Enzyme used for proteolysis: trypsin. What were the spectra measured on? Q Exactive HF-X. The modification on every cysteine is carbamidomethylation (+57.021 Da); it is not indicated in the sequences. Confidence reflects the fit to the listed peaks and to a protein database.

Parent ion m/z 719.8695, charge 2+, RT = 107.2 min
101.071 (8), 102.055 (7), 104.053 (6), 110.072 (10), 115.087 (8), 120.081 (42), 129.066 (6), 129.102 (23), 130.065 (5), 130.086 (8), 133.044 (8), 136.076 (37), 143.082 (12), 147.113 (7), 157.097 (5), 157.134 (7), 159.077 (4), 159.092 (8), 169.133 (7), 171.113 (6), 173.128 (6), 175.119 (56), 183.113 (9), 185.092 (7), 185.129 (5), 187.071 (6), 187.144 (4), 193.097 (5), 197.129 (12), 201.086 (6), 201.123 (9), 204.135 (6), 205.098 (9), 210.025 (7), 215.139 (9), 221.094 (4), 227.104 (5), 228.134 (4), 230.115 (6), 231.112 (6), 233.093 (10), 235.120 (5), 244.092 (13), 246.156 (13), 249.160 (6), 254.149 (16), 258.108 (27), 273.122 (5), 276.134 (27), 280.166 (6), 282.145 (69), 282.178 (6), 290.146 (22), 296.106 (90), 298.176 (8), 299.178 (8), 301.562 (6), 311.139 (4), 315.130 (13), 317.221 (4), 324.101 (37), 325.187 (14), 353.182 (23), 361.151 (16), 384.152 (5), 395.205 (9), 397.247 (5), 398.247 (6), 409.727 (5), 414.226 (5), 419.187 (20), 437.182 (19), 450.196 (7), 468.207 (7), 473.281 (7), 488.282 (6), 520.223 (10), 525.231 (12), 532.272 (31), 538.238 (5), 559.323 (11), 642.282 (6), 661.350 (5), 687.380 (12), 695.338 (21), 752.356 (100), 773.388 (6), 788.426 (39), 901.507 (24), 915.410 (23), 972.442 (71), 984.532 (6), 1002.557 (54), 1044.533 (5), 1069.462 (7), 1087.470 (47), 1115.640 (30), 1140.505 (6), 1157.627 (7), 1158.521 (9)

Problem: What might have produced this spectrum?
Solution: CYLTLTQALEAR
P(correct): 99%

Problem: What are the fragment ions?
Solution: 101.071: imm. Q, 102.055: imm. E, 133.044: a1, 136.076: imm. Y, 175.119: y1, 246.156: y2, 296.106: a2, 324.101: b2, 437.182: b3, 488.282: y4, 520.223: b4-H2O, 538.238: b4, 559.323: y5, 687.380: y6, 788.426: y7, 901.507: y8, 1002.557: y9, 1115.640: y10

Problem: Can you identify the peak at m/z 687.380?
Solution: The ion at m/z 687.380 is y6, corresponding to the last 6 residues (QALEAR), charge 1+.

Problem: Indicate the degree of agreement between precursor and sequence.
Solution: The deviation from the calculated m/z of 719.8716 is -2.9 ppm.

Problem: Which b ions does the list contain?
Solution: b2, b3 and b4.